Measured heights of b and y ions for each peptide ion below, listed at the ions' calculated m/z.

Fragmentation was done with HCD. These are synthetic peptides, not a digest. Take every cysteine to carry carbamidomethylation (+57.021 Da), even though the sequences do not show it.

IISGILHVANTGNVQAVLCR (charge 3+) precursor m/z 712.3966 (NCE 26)
175.119 <80> "y1"
227.175 <330> "b2"
314.207 <30> "b3"
335.150 <80> "y2"
371.229 <30> "b4"
373.703 <60> "y6++"
423.237 <70> "y7++"
448.234 <230> "y3"
480.258 <20> "y8++"
484.313 <20> "b5"
547.302 <260> "y4"
560.330 <20> "b11++"
618.339 <639> "y5"
645.862 <170> "b13++"
695.396 <240> "b14++"
746.398 <749> "y6"
759.425 <90> "b15++"
769.896 <80> "y14++"
794.944 <130> "b16++"
833.524 <30> "b8"
845.466 <140> "y7"
911.491 <110> "y17++"
955.007 <999> "y18++"
959.509 <70> "y8"
1011.549 <100> "y19++"
1016.531 <60> "y9"
1176.674 <50> "b12"
1290.716 <110> "b13"
1302.658 <70> "y12"
1389.785 <60> "b14"
1401.727 <20> "y13"

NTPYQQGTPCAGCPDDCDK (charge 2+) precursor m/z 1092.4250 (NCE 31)
147.113 <40> "y1"
216.098 <80> "b2"
262.140 <50> "y2"
422.170 <170> "y3"
537.197 <150> "y4"
604.273 <50> "b5"
647.728 <50> "y11++"
652.224 <40> "y5"
749.277 <809> "y6"
854.822 <50> "y15++"
890.400 <50> "b8"
909.308 <140> "y7"
966.329 <240> "y8"
984.880 <200> "y17++"
1035.404 <40> "y18++"
1037.366 <170> "y9"
1197.397 <40> "y10"
1294.450 <999> "y11"
1395.497 <80> "y12"
1452.519 <300> "y13"
1580.577 <50> "y14"
1968.752 <40> "y17"

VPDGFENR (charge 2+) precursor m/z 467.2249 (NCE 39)
175.119 <150> "y1"
197.128 <30> "b2"
289.162 <280> "y2"
417.691 <140> "y7++"
418.204 <140> "y3"
565.273 <80> "y4"
622.294 <999> "y5"
737.321 <969> "y6"
834.374 <160> "y7"

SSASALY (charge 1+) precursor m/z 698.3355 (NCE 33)
175.071 <295> "b2"
182.081 <272> "y1"
246.108 <454> "b3"
295.165 <590> "y2"
333.140 <409> "b4"
404.178 <999> "b5"
453.234 <68> "y4"
517.262 <295> "b6"

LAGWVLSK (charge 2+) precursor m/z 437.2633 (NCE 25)
147.113 <20> "y1"
185.128 <350> "b2"
234.145 <60> "y2"
242.150 <30> "b3"
347.229 <90> "y3"
428.229 <10> "b4"
446.297 <90> "y4"
527.298 <20> "b5"
632.377 <50> "y5"
689.398 <999> "y6"
760.435 <549> "y7"

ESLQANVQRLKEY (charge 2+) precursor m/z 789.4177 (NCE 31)
182.081 <36> "y1"
217.082 <285> "b2"
311.124 <36> "y2"
330.166 <107> "b3"
439.219 <285> "y3"
458.225 <143> "b4"
513.770 <71> "b9++"
525.291 <36> "y8++"
529.262 <143> "b5"
552.303 <107> "y4"
560.809 <71> "y9++"
624.838 <250> "y10++"
634.359 <178> "b11++"
643.305 <36> "b6"
681.380 <392> "y11++"
698.881 <928> "b12++"
708.404 <357> "y5"
724.896 <178> "y12++"
742.373 <71> "b7"
836.462 <464> "y6"
935.531 <285> "y7"
1026.533 <178> "b9"
1049.574 <678> "y8"
1120.611 <999> "y9"
1139.617 <250> "b10"
1248.670 <392> "y10"
1267.712 <178> "b11"

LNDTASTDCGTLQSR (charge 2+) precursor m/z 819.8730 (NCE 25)
175.119 <160> "y1"
228.134 <170> "b2"
262.151 <230> "y2"
343.161 <200> "b3"
390.210 <220> "y3"
444.209 <260> "b4"
515.246 <140> "b5"
661.363 <140> "y6"
821.393 <270> "y7"
936.420 <380> "y8"
1037.468 <450> "y9"
1124.500 <999> "y10"
1195.537 <500> "y11"
1296.585 <210> "y12"
1411.612 <240> "y13"

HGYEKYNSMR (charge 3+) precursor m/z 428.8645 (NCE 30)
175.119 <320> "y1"
195.088 <420> "b2"
306.159 <120> "y2"
308.148 <20> "b5++"
335.652 <20> "y5++"
358.151 <380> "b3"
389.680 <130> "b6++"
393.191 <729> "y3"
399.700 <80> "y6++"
446.701 <40> "b7++"
464.221 <50> "y7++"
487.194 <529> "b4"
490.217 <210> "b8++"
507.234 <999> "y4"
545.753 <60> "y8++"
574.264 <220> "y9++"
615.289 <210> "b5"
670.298 <729> "y5"
778.352 <10> "b6"
798.393 <160> "y6"
927.435 <80> "y7"

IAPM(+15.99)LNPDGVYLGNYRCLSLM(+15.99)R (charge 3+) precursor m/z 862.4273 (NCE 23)
656.344 <200> "b6"
795.385 <100> "y6"
859.429 <100> "y14++"
965.469 <999> "y16++"
1022.491 <400> "y17++"
1079.033 <300> "y18++"
1201.077 <200> "y20++"

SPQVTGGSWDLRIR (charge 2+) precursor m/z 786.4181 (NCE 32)
175.119 <375> "y1"
185.092 <125> "b2"
313.151 <375> "b3"
412.219 <375> "b4"
557.388 <999> "y4"
630.346 <125> "y11++"
694.376 <250> "y12++"
742.902 <375> "y13++"
1015.448 <250> "b10"
1059.569 <125> "y9"
1160.617 <375> "y10"

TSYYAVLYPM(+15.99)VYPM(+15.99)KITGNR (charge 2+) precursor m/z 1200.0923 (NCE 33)
175.119 <143> "y1"
289.162 <48> "y2"
346.183 <214> "y3"
352.150 <571> "b3"
447.231 <380> "y4"
515.214 <404> "b4"
560.315 <214> "y5"
586.251 <975> "b5"
671.336 <48> "y11++"
685.319 <975> "b6"
719.863 <595> "y12++"
798.403 <428> "b7"
801.394 <214> "y13++"
857.936 <48> "y14++"
932.498 <809> "y8"
942.989 <48> "y16++"
961.467 <71> "b8"
1095.562 <380> "y9"
1194.630 <190> "y10"
1341.665 <48> "y11"
1438.718 <999> "y12"
1601.781 <214> "y13"

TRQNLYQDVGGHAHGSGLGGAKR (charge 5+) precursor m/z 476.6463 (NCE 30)
175.119 <200> "y1"
216.140 <30> "y4++"
244.651 <110> "y5++"
250.632 <70> "b4++"
258.156 <30> "b2"
301.193 <20> "y6++"
303.214 <20> "y2"
307.174 <90> "b5++"
329.703 <40> "y7++"
374.251 <20> "y3"
383.207 <30> "y12+++"
386.215 <40> "b3"
401.730 <70> "y9++"
402.215 <30> "y13+++"
421.222 <410> "y14+++"
431.272 <90> "y4"
454.245 <210> "y15+++"
470.260 <150> "y10++"
488.294 <549> "y5"
492.587 <230> "y16+++"
500.258 <839> "b4"
505.778 <140> "y11++"
535.273 <30> "y17+++"
574.308 <120> "y12++"
601.378 <30> "y6"
602.818 <110> "y13++"
613.342 <999> "b5"
631.329 <749> "y14++"
658.399 <120> "y7"
680.863 <190> "y15++"
738.377 <280> "y16++"
745.432 <90> "y8"
776.405 <270> "b6"
802.453 <320> "y9"
939.512 <140> "y10"
1010.549 <40> "y11"
1019.490 <30> "b8"

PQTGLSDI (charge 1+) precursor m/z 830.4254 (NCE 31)
132.102 <50> "y1"
226.119 <999> "b2"
247.129 <60> "y2"
327.166 <609> "b3"
334.161 <160> "y3"
384.188 <470> "b4"
447.245 <30> "y4"
497.272 <310> "b5"
504.266 <40> "y5"
584.304 <100> "b6"
605.314 <260> "y6"
699.331 <360> "b7"
733.373 <50> "y7"

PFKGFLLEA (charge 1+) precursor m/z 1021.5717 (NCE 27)
245.128 <130> "b2"
332.182 <30> "y3"
373.223 <360> "b3"
430.245 <110> "b4"
445.266 <20> "y4"
577.313 <290> "b5"
649.356 <30> "y6"
690.397 <739> "b6"
777.451 <270> "y7"
803.481 <999> "b7"
924.519 <50> "y8"
932.524 <839> "b8"